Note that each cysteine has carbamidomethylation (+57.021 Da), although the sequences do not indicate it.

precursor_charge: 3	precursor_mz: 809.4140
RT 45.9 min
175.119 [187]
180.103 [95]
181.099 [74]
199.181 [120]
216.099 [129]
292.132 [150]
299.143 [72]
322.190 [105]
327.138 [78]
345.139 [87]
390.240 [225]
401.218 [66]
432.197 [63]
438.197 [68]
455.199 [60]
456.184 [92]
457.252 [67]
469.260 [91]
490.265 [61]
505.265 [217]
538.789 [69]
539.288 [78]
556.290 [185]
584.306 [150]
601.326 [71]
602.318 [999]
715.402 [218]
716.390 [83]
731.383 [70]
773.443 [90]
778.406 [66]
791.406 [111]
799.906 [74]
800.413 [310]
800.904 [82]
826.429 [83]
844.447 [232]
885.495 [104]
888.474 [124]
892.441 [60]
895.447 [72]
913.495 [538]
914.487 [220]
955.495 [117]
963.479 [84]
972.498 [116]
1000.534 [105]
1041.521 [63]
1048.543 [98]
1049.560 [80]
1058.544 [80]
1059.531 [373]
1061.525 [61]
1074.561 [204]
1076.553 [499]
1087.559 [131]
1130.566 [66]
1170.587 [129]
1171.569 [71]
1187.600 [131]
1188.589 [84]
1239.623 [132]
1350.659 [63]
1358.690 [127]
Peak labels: 216.10: internal QS; 292.13: internal YQ; 299.14: internal YY-CO; 322.19: b3; 327.14: internal YY; 390.24: y4; 457.25: b8^2; 469.26: b4; 505.27: y5; 538.79: b9^2; 539.29: b9^2 iso1; 556.29: b5; 584.31: y6-H2O; 602.32: y6; 715.40: y7; 800.41: b7; 826.43: y8-H2O; 844.45: y8; 913.50: b8; 972.50: y9; 1041.52: y10-H2O; 1058.54: b9-H2O; 1059.53: y10; 1076.55: b9; 1170.59: y11-NH3; 1187.60: y11; 1239.62: b10; 1350.66: y12
Candidates:
1. LAHFSPFLYYQSQELPN[+0.9840]GSVK	confident
Mods: deamidation on N17
Calculated mass: 2425.1954 Da
Share of listed intensity explained: 62%
Measured neutral mass: 2425.220 Da

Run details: The sample was sourced from Homo sapiens. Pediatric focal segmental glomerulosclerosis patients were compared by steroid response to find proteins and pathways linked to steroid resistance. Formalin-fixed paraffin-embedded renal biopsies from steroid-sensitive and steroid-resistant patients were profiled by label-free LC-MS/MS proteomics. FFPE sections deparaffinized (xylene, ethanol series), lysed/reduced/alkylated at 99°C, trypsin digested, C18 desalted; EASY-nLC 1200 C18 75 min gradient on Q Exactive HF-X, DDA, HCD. Experimental condition: material: kidney biopsy, formalin-fixed paraffin-embedded; clinical group: focal segmental glomerulosclerosis (children). The digest was prepared with trypsin. Fragmentation by HCD.